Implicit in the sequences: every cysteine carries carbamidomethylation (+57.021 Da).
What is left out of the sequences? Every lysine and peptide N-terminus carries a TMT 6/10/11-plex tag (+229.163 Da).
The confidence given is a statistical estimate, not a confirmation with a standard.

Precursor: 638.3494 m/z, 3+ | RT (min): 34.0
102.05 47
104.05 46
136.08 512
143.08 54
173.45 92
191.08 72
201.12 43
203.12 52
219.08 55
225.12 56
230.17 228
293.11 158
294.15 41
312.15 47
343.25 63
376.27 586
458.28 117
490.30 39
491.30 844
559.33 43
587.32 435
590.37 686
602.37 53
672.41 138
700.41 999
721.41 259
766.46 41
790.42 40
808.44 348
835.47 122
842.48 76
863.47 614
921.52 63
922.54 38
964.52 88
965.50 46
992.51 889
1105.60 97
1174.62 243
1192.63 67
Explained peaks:
y1 +K 376.27
y2 +D 491.30
y3 +V 590.37
y4 +M 721.41
y5 +S 808.44
y6 +L 921.52
b1 +I 343.25
b2 +D 458.28
b3 +E 587.32
b4 +I 700.41
b5 +Y 863.47
b6 +E 992.51
b7 +L 1105.60
b8 +S 1192.63
y5-H2O 790.42
b8-H2O 1174.62
a3 559.33
a4 672.41
a5 835.47
a6 964.52
internal SM-CO 191.08
internal LS 201.12
internal SM 219.08
internal YE 293.11
immonium E 102.05
immonium M 104.05
immonium Y 136.08
cleaved tag 230.17
Best hit: IDEIYELSMVDK (0.99)
Formula: C80[13C]8H143N15[15N]2O27S; Precursor error: -0.3 ppm; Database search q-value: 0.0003; Measured neutral mass: 1912.026 Da

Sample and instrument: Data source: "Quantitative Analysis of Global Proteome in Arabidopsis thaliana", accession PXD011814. This sample is of Arabidopsis thaliana origin. Conditions of this sample: material: seedling. The peptides come from proteins digested with trypsin. Peptides were fragmented with HCD and the spectra were recorded on Q Exactive.